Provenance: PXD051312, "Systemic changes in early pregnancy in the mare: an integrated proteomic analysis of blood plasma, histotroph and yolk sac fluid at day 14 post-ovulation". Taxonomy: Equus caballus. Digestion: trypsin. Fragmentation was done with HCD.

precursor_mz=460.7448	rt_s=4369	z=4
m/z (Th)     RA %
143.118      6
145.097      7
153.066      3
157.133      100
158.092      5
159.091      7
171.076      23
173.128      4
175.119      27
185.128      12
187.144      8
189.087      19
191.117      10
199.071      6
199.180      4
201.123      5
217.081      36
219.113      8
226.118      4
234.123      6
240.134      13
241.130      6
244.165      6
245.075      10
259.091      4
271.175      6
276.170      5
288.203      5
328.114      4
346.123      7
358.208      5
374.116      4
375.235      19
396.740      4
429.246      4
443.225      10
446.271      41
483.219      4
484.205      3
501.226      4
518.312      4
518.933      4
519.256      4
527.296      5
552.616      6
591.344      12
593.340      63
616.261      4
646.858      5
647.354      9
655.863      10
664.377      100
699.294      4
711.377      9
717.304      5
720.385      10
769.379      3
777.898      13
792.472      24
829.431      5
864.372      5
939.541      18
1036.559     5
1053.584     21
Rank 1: AITDEEKNFKAFASLR (0.99)
Modifications: none
Mass error: -1.4 ppm
Share of listed intensity explained: 83%
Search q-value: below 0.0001
Source protein: 60S ribosomal protein L13 (RPL13, F6ZX61)
Position in protein: 168-183
Organism: Equus caballus
Neutral mass: 1838.950 Da
Identified fragments: a2 157.13, y1-NH3 158.09, internal SL-CO 173.13, y1 175.12, b2 185.13, internal TD-CO 189.09, internal AF-CO 191.12, internal TD-H2O 199.07, internal SL 201.12, internal TD 217.08, internal AF 219.11, internal DE 245.08, internal EE 259.09, y2-NH3 271.18, internal FK 276.17, y2 288.20, internal TDE-H2O 328.11, internal TDE 346.12, y3-NH3 358.21, internal DEE 374.12, y3 375.24, y7 2+ 396.74, y4-NH3 429.25, y4 446.27, internal EEKN 501.23, internal KNFK 518.31, y13 3+ 518.93, internal EKNF 519.26, y9 2+ 527.30, y14 3+ 552.62, y10 2+ 591.34, y5 593.34, y11-H2O 2+ 646.86, y6-NH3 647.35, y11 2+ 655.86, y6 664.38, y12-H2O 2+ 711.38, y12 2+ 720.39, y13 2+ 777.90, y7 792.47, y8 939.54, y9-NH3 1036.56, y9 1053.58